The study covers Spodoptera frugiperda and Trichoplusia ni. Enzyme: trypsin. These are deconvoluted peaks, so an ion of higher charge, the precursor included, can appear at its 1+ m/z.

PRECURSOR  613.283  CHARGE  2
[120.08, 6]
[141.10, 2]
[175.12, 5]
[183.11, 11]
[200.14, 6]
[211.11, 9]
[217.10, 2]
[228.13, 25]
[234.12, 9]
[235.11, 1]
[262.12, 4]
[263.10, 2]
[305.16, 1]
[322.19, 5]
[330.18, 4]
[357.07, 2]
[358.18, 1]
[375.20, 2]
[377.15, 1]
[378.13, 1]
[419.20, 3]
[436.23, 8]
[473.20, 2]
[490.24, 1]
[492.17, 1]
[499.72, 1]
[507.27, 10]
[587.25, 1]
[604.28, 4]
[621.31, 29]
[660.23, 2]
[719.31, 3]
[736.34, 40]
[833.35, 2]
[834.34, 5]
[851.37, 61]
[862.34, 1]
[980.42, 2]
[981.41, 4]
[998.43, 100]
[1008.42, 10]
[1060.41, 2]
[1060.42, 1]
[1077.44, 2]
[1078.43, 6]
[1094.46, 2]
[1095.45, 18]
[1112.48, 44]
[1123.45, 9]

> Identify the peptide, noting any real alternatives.
INFDDNANFR
Reliability: 99%

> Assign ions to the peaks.
y1 +R at 175.12, y2 +F at 322.19, y3 +N at 436.23, y4 +A at 507.27, y5 +N at 621.31, y6 +D at 736.34, y7 +D at 851.37, y8 +F at 998.43, y8 2+ at 499.72, y9 +N at 1112.48, b2 +IN at 228.13, b3 +F at 375.20, y2-NH3 at 305.16, y3-NH3 at 419.20, y7-H2O at 833.35, y7-NH3 at 834.34, y8-H2O at 980.42, y8-NH3 at 981.41, y9-H2O at 1094.46, y9-NH3 at 1095.45, b2-NH3 at 211.11, b3-NH3 at 358.18, b4-NH3 at 473.20, a2 at 200.14, parent-H2O 2+ at 604.28, internal-NF-CO at 234.12, internal-FD-CO at 235.11, internal-NF at 262.12, internal-FD at 263.10, internal-NFD at 377.15, internal-FDD at 378.13, internal-NFDD at 492.17, imm F at 120.08